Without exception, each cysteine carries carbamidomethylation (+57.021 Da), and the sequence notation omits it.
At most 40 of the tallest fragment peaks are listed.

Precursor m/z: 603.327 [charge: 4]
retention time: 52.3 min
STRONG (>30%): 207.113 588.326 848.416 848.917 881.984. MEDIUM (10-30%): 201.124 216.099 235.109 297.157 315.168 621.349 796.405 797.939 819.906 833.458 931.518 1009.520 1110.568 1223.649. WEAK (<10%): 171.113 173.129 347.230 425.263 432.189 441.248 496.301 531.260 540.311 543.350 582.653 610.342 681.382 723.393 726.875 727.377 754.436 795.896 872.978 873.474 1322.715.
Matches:
#1 AYNTVVPASGKVLTGGVDANALHR (confidence 99%)
Mods: none | Formula: C105H172N32O33 | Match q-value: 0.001 | Observed mass: 2409.279 Da
Peak annotations: 173.129: int(TV-CO), 201.124: int(TV), 207.113: a_2, 216.099: int(NT), 235.109: b_2, 297.157: int(NTV-H2O), 315.168: int(NTV), 425.263: y_3, 432.189: b_4-H2O, 441.248: int(PASGK), 496.301: y_4, 531.260: b_5-H2O, 588.326: y_18+++, 610.342: y_5, 621.349: y_19+++, 681.382: y_6, 727.377: b_7-H2O, 796.405: y_7, 797.939: y_16++, 833.458: y_17++, 872.978: y_18-H2O++, 873.474: y_18-NH3++, 881.984: y_18++, 931.518: y_19++, 1009.520: y_10, 1110.568: y_11, 1223.649: y_12, 1322.715: y_13

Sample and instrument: The proteins had been digested by trypsin. Fragmentation was done with HCD.